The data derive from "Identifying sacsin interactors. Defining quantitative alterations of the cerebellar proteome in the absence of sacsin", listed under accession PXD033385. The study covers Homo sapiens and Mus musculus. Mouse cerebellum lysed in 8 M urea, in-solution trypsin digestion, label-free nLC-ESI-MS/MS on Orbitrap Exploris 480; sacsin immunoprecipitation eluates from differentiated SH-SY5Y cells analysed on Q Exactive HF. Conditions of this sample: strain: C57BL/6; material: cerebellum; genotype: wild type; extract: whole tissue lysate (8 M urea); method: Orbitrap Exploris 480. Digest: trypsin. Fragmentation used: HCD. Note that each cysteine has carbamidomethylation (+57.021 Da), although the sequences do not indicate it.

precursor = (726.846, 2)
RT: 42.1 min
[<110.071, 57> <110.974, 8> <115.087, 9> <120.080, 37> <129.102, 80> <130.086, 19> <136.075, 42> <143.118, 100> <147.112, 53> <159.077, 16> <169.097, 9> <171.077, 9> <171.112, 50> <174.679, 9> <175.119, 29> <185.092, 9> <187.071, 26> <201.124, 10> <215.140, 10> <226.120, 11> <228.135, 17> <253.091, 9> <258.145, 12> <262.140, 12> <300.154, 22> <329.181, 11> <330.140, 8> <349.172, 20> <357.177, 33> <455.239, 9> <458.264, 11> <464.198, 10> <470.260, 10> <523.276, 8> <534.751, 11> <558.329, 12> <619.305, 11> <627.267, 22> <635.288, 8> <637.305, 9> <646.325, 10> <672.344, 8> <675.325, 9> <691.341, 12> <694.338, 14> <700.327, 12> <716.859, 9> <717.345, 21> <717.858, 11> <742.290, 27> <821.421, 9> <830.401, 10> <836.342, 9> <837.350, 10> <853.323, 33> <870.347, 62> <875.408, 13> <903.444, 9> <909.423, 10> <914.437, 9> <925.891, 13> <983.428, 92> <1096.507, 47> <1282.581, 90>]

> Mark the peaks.
129.102,y1-H2O
130.086,y1-NH3
136.075,imm(Y)
143.118,a2
147.112,y1
159.077,internal GE-CO
171.112,b2
187.071,internal GE
228.135,b3
262.140,y2
300.154,internal GEI
329.181,a4
349.172,y3
357.177,b4
464.198,y4
470.260,b5
627.267,y5
742.290,y6
853.323,y7-NH3
870.347,y7
983.428,y8
1096.507,y9
1282.581,y11

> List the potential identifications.
AVGEIIQDYDSDK
Match probability: 99%

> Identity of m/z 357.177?
m/z 357.177 is b4: the first 4 residues (AVGE), charge 1+.

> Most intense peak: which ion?
Assignment for m/z 143.118: a2, i.e. the first 2 residues (AV), charge 1+, minus CO.